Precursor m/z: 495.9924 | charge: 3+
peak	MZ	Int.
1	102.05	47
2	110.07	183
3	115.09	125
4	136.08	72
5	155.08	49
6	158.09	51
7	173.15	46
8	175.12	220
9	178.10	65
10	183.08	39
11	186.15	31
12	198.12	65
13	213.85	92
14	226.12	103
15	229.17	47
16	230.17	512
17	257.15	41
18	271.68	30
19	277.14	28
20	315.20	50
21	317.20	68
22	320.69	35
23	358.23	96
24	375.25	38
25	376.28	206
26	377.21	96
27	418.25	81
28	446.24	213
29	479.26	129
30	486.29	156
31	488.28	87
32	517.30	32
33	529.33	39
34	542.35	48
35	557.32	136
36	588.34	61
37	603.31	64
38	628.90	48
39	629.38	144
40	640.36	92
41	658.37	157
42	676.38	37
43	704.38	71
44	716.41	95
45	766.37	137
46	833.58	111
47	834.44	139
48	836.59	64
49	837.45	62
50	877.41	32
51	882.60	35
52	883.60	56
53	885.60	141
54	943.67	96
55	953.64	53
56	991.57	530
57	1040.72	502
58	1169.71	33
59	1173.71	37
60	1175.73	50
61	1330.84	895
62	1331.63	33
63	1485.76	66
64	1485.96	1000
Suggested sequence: (tmt)-SEPPIK(tmt)K(tmt) (99%)
PTMs: a TMT 6/10/11-plex tag on the N-terminus, a TMT 6/10/11-plex tag on K6 and a TMT 6/10/11-plex tag on K7
Elemental formula: C60[13C]12H123N12[15N]3O17
Bond coverage: 4 of 6
Taxon: Homo sapiens
Residues the ladder does not order: P4-K6
What each peak is:
* 376.28 = y1
* 943.67 = y4
* 1040.72 = y5
* 317.20 = b1
* 446.24 = b2
* 418.25 = a2
* 1485.96 = parent
* 102.05 = imm E
* 230.17 = intact tag

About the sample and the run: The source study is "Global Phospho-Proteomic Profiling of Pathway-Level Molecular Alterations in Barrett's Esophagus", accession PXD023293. This one is from Homo sapiens. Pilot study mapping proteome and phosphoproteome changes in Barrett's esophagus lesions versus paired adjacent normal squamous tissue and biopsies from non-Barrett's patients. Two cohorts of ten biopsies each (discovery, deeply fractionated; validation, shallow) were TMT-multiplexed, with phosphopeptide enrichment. Sample details: material: esophageal biopsy; multiplexed: Barrett's esophagus, paired adjacent normal and non-Barrett's control biopsies. Digestion enzyme: trypsin. The spectra were recorded on Q Exactive HF-X. Peaks come from MaxQuant's processed lists, in which most multiply charged fragments are given as 1+.